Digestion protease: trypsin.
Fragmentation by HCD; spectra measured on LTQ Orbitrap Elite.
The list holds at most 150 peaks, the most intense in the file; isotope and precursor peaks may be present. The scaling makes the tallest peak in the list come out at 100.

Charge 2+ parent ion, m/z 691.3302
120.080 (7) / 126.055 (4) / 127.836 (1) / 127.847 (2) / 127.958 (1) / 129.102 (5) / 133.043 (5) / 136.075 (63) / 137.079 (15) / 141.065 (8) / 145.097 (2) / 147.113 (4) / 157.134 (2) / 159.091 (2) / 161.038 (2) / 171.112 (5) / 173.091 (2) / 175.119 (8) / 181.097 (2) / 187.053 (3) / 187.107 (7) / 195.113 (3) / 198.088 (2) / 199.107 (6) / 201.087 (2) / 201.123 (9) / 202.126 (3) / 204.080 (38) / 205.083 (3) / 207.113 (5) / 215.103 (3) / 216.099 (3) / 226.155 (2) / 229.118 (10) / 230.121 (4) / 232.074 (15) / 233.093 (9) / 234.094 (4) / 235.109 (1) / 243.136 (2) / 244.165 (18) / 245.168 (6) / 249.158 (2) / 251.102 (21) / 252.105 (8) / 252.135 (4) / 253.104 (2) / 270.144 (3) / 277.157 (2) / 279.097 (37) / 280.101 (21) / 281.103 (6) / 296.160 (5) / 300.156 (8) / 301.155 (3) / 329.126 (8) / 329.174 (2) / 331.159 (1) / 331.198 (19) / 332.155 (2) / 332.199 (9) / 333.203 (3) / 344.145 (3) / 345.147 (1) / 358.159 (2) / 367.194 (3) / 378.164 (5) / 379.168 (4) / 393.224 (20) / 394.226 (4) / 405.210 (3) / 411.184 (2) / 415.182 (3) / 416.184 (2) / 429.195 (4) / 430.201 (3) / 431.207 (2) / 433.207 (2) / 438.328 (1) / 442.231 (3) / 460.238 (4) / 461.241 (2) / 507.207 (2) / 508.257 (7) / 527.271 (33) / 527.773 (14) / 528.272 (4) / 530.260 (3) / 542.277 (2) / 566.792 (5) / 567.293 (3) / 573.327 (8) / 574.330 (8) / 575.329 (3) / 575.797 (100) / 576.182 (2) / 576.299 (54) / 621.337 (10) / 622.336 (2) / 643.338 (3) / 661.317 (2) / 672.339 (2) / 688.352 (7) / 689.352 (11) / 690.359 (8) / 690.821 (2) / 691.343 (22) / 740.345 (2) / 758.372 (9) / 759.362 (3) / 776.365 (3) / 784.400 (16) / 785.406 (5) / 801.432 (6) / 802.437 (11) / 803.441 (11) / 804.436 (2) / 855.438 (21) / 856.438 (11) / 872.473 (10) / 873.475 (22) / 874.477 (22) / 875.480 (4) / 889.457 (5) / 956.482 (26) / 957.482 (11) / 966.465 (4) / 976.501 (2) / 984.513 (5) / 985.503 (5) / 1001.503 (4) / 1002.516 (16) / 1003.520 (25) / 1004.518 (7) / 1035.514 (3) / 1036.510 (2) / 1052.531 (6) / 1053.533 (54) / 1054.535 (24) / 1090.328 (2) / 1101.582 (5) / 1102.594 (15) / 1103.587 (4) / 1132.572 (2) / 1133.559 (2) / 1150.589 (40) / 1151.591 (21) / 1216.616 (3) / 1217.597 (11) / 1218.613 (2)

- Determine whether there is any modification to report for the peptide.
  Yes. Modification list: carbamidomethylation on C1.

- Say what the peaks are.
    175.12 y1 +R
  393.22 y3 +FA
  508.26 y4 +D
  621.34 y5 +I
  784.40 y6 +Y
  855.44 y7 +A
  956.48 y8 +T
  1053.53 y9 +P
  527.27 y9++
  1150.59 y10 +P
  575.80 y10++
  232.07 b2 +C[Carbamidomethyl]A
  329.13 b3 +P
  1035.51 y9-H2O
  1132.57 y10-H2O
  1133.56 y10-NH3
  566.79 y10-H2O++
  133.04 a1
  204.08 a2
  145.10 int. TA-CO
  171.11 int. PT-CO
  173.09 int. TA
  181.10 int. PT-H2O
  195.11 int. PP
  199.11 int. PT
  201.12 int. ID-CO
  207.11 int. AY-CO
  229.12 int. ID
  235.11 int. AY
  252.14 int. PTA-H2O
  270.14 int. PTA
  296.16 int. PPT
  367.19 int. APPT
  433.21 int. PTAY
  530.26 int. PPTAY
  661.32 int. PTAYID
  120.08 imm F
  136.08 imm Y
  137.08 imm Y 13C
  202.13 int. ID-CO 13C
  205.08 a2 13C
  230.12 int. ID 13C
  394.23 y3 13C
  527.77 y9++ 13C
  528.27 y9++ 13C2
  567.29 y10-H2O++ 13C
  576.30 y10++ 13C
  622.34 y5 13C
  785.41 y6 13C
  856.44 y7 13C
  957.48 y8 13C
  1036.51 y9-H2O 13C
  1054.54 y9 13C
  1151.59 y10 13C

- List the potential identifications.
  * C[Carbamidomethyl]APPTAYIDFAR | 99%

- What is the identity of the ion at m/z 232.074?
  The peak at m/z 232.074 is b2: the first 2 residues (CA), charge 1+.

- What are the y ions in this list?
  y1, y3, y4, y5, y6, y7, y8, y9 and y10.

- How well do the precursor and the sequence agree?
  The calculated m/z is 691.3321, so the error is -2.7 ppm.